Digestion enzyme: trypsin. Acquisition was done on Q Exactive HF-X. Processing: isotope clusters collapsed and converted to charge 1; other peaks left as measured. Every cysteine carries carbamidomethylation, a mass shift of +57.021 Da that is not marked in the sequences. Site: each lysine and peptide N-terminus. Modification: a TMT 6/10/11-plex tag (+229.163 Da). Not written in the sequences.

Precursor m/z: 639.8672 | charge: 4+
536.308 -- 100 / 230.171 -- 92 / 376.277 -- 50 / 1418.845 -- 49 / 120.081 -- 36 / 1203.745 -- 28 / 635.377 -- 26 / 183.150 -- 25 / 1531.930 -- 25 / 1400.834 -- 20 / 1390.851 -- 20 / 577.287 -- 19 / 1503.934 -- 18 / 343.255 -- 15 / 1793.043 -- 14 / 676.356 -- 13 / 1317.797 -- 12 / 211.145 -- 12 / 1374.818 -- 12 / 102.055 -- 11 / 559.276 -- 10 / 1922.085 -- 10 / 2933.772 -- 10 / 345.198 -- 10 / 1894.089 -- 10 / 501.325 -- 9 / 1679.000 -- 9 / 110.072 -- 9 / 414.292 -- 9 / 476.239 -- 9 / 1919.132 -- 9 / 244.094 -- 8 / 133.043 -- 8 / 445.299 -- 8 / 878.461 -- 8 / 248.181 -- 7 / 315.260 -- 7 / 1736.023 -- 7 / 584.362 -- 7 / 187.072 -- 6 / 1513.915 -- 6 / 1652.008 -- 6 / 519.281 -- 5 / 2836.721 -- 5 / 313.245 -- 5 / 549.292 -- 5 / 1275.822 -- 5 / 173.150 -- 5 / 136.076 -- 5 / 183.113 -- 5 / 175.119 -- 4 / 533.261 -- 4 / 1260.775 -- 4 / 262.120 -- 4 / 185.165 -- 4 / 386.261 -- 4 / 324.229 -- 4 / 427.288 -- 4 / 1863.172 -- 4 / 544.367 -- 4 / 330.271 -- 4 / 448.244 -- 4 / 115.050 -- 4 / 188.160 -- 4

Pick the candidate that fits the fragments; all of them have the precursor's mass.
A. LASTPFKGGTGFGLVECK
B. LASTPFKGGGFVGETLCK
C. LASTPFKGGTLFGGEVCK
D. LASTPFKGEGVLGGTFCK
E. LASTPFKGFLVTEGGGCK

Which one? C, LASTPFKGGTLFGGEVCK. For the b and y ions, the match counts are 10 for A, 9 for B, 16 for C, 7 for D and 7 for E.

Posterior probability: 0.99
Peak identities: 102.055 imm(E), 115.050 int(GG), 120.081 imm(F), 133.043 imm(C(cam)), 187.072 int(GE), 230.171 whole tag, 244.094 int(GGE), 262.120 int(FGG), 315.260 a1, 343.255 b1, 376.277 y1, 414.292 b2, 501.325 b3, 519.281 y2-17, 536.308 y2, 584.362 b4-18, 635.377 y3, 878.461 y6, 1203.745 b7, 1260.775 b8, 1317.797 b9, 1390.851 a10, 1400.834 b10-18, 1418.845 b10, 1503.934 a11, 1513.915 b11-18, 1531.930 b11, 1679.000 b12, 1736.023 b13, 1793.043 b14, 1894.089 a15, 1922.085 b15